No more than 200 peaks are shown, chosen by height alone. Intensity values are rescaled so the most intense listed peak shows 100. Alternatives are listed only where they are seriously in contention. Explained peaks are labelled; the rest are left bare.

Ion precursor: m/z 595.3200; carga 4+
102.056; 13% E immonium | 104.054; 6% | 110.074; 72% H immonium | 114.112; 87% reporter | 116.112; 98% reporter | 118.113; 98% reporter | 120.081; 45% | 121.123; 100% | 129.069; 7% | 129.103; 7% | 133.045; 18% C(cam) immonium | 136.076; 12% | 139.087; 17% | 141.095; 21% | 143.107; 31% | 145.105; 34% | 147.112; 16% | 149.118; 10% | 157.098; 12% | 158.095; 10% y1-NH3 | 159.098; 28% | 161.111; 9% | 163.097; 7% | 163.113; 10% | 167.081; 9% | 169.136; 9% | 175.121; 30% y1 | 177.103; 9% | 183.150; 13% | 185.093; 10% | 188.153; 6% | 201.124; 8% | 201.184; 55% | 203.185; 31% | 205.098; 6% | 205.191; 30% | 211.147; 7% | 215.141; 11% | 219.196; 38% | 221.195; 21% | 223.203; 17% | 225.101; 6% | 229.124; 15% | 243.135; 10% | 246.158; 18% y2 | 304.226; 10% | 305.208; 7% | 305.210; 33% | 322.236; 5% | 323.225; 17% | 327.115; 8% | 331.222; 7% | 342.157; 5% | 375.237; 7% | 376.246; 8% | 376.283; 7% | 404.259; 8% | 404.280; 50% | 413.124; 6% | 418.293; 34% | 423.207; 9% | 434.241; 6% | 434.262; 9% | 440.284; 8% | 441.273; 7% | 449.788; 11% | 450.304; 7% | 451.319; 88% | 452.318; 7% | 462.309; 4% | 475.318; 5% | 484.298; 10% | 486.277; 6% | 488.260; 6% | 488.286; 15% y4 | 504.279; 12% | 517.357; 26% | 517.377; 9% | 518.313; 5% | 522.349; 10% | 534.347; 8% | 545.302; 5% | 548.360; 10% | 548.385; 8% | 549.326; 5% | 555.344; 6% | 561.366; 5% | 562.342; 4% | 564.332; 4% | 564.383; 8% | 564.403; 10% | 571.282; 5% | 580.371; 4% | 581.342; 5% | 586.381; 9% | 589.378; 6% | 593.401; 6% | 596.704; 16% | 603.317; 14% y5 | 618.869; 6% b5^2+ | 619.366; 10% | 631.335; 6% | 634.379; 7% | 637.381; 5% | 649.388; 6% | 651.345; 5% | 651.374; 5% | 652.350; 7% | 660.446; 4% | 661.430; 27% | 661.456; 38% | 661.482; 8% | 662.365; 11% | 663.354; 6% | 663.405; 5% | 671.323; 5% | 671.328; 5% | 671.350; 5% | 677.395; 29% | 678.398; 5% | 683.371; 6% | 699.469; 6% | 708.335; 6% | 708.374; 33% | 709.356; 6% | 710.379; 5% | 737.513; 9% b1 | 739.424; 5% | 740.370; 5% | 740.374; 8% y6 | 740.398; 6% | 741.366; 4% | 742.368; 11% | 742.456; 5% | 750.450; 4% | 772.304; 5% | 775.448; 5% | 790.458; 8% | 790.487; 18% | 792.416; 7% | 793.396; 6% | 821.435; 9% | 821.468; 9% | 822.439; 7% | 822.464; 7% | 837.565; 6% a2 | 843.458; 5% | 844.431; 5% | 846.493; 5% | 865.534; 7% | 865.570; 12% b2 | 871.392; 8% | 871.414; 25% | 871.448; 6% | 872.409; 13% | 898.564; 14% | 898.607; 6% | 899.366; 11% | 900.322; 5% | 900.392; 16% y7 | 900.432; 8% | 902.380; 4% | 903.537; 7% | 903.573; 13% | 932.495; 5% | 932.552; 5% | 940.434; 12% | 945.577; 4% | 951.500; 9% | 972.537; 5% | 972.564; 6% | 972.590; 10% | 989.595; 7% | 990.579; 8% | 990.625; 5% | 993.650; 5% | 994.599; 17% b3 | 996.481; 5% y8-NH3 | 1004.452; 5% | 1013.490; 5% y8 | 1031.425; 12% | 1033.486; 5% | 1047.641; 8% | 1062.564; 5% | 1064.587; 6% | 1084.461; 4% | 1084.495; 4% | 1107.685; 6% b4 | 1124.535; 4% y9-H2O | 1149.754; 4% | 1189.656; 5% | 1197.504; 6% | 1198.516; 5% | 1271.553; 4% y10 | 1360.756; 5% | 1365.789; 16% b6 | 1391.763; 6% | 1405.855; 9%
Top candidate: [iTRAQ8plex]-K[iTRAQ8plex]QELEEIC[Carbamidomethyl]HDLEAR
Probability correct: 90%
Modified residues: an iTRAQ 8-plex tag on the N-terminus, an iTRAQ 8-plex tag on K1 and carbamidomethylation on C8 | Chemical formula: C87[13C]14H168N28[15N]2O33S | Calculated monoisotopic mass: 2377.2521 Da | Share of listed intensity explained: 23% | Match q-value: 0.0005 | Species: Felis catus | Measured neutral mass: 2377.251 Da | Order not fixed by the main ion series: L11-E12

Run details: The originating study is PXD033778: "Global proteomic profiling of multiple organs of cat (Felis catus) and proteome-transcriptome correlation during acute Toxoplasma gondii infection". Sample from Felis catus. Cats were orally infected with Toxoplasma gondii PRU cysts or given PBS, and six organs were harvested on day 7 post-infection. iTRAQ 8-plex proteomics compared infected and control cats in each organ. Experimental condition: time: 7 days post-infection. Digestion protease: trypsin. Mass spectrometer used: TripleTOF 5600.